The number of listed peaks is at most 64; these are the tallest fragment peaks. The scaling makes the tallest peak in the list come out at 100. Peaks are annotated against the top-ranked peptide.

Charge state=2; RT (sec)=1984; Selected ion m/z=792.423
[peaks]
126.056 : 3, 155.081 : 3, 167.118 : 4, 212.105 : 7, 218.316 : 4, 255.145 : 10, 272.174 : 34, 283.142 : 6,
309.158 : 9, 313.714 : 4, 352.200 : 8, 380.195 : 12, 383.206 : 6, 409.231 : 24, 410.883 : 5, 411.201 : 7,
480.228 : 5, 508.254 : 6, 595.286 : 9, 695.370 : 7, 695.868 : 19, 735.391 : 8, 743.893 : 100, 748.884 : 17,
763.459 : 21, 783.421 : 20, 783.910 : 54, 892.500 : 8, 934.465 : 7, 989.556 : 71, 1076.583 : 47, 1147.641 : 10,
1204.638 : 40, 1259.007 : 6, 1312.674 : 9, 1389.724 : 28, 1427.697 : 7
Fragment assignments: 272.174 is y2 +PR, 409.231 is y3 +H, 763.459 is y6 +LQL, 892.500 is y7 +E, 989.556 is y8 +P, 1076.583 is y9 +S, 1147.641 is y10 +A, 1204.638 is y11 +G, 1389.724 is y14 +GGA, 695.370 is y14 2+, 743.893 is y15 2+ +P, 309.158 is b4, 380.195 is b5 +A, 508.254 is b7 +GA, 595.286 is b8 +S, 934.465 is b11 +PEL, 1312.674 is b14 +QLH, 255.145 is y2-NH3, 735.391 is y15-NH3 2+, 167.118 is a2, 352.200 is a5, 783.421 is parent-H2O 2+, 783.910 is parent-NH3 2+, 155.081 is internal PG, 212.105 is internal PGG, 283.142 is internal PGGA, 411.201 is internal PGGAGA
Sequences that fit: {"PPGGAGASPELQLHPR": "99%"}
Mods: none
Molecular formula: C69H110N22O21
Calculated monoisotopic mass: 1582.8216 Da
Source protein: Neuropeptide B (NPB, Q8NG41)
Taxon: Homo sapiens
Observed mass: 1582.831 Da
Residues the ladder does not order: Q12-L13, P15-R16

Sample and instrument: Species of origin: Homo sapiens. Peptide fragmentation: HCD.